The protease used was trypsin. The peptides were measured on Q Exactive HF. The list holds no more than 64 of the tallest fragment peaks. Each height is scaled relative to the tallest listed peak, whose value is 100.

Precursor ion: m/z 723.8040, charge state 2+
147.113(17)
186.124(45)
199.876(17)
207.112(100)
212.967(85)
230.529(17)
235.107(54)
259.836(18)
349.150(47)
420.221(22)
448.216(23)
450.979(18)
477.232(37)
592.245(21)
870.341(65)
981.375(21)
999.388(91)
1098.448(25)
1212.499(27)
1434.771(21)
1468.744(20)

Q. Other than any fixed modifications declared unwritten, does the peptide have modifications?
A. Negative.

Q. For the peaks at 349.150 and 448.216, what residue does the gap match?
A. A residue mass of 99.068, that of valine (V), matches the observed gap of 99.066.

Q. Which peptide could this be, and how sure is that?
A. SFNVEYDDSQDK (firm)

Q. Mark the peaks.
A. 147.113 = y1, 207.112 = a2, 235.107 = b2, 349.150 = b3, 420.221 = a4, 448.216 = b4, 477.232 = y4, 870.341 = y7, 981.375 = y8-H2O, 999.388 = y8, 1098.448 = y9, 1212.499 = y10

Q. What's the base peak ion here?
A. The peak at m/z 207.112 comes from a2, that is, the first 2 residues (SF), charge 1+, minus CO.

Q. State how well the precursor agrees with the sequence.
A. Compared with the calculated m/z (723.8046), the error amounts to -0.8 ppm.

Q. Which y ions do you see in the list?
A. y1, y4, y7, y8, y9 and y10.

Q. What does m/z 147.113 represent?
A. m/z 147.113 corresponds to y1, i.e. the last residue (K), charge 1+.